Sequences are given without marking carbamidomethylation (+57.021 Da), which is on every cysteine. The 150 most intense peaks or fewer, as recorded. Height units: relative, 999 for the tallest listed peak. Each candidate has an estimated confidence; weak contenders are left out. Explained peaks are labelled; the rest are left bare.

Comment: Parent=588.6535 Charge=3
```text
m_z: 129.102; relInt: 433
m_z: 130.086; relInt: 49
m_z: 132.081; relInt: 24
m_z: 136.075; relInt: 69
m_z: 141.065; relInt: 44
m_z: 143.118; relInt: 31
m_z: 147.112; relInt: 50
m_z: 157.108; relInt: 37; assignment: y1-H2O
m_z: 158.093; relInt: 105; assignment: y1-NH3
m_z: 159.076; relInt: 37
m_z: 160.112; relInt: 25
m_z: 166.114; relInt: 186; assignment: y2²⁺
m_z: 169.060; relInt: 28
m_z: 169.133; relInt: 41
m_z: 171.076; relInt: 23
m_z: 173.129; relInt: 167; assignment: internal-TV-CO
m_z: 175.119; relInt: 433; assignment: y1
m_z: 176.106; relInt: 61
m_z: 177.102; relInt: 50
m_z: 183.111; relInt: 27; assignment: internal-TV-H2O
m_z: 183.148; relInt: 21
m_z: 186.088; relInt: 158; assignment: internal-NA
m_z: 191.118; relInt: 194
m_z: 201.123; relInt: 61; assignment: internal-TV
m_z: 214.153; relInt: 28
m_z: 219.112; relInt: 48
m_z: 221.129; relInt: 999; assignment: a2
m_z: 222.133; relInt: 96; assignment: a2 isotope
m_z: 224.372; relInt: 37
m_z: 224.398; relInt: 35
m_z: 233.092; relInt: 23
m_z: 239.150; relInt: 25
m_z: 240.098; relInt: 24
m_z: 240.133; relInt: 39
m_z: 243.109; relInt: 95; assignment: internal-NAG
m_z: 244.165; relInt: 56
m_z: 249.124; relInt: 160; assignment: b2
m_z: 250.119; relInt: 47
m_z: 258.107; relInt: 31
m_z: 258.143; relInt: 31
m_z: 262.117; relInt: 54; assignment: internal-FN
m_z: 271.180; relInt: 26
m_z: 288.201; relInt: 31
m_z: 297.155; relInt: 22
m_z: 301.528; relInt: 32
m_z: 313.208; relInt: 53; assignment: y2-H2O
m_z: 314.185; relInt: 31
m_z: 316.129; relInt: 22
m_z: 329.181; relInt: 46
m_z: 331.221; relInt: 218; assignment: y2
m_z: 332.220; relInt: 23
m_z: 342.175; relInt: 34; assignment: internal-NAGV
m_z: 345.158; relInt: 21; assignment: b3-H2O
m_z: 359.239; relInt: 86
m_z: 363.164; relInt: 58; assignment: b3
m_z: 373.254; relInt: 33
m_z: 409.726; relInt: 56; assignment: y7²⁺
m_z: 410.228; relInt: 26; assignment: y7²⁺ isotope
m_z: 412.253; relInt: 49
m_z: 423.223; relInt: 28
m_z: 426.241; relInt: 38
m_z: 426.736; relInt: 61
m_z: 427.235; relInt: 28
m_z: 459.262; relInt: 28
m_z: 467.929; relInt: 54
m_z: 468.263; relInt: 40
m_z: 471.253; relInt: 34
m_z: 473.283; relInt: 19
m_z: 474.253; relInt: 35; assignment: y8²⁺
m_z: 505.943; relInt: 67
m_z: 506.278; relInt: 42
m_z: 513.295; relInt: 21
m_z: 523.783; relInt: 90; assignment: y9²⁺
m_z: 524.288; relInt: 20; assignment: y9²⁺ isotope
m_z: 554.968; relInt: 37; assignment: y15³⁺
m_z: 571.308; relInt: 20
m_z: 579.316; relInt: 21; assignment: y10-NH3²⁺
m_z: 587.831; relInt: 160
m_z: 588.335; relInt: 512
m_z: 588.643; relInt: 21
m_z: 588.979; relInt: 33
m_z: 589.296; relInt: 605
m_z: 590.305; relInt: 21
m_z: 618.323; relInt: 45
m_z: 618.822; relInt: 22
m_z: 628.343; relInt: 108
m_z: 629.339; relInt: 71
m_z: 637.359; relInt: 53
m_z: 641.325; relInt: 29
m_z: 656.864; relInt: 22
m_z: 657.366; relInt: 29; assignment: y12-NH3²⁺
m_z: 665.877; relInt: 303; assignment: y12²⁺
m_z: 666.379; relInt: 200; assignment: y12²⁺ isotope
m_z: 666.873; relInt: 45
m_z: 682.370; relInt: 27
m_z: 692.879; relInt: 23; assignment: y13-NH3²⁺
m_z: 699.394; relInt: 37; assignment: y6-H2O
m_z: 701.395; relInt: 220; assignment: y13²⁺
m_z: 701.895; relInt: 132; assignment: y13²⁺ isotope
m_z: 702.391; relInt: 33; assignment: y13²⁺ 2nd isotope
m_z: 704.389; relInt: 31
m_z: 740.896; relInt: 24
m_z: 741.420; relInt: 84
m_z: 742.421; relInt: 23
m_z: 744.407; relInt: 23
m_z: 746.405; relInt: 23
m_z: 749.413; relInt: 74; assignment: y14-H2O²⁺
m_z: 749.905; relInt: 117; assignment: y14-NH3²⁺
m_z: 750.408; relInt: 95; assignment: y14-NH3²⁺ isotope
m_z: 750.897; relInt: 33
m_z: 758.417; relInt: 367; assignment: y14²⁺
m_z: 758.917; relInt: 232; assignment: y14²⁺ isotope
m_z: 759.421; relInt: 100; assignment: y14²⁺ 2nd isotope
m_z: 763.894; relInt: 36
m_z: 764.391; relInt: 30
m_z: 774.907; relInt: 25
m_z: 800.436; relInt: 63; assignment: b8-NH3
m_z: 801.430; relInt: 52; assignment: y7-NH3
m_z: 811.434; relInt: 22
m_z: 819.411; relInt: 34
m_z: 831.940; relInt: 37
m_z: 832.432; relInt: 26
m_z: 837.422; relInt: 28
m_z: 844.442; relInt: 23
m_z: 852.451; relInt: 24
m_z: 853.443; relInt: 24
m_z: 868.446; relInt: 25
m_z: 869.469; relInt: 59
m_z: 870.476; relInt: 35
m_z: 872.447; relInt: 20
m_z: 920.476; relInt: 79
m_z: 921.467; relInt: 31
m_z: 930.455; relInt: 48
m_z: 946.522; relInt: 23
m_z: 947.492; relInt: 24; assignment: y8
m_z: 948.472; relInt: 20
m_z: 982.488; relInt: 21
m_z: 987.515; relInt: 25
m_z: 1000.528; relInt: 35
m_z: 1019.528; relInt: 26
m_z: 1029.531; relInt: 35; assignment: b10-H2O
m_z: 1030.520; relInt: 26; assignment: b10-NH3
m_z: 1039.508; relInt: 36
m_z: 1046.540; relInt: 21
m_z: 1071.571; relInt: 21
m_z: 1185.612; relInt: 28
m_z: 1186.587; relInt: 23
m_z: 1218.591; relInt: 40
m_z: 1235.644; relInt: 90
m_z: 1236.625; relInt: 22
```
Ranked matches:
1. TFNAGVKVETATVDRR (99%)
Molecular formula: C75H126N24O25
Precursor mass error: +3.4 ppm
Intensity explained: 49%
From protein: Elongation factor P (efp, A0ABY6I264)
Residues: 54-69
Organism: Streptomyces peucetius
Residues the ladder does not order: G5-K7, T10-D14

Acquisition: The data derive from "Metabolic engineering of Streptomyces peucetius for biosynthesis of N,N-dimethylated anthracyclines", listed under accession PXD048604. Organism: Streptomyces peucetius subsp. caesius. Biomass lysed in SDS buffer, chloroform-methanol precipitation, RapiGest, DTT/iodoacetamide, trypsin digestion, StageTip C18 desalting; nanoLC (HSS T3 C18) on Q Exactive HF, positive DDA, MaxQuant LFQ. enzyme=trypsin. Instrument and fragmentation method: Q Exactive HF, HCD.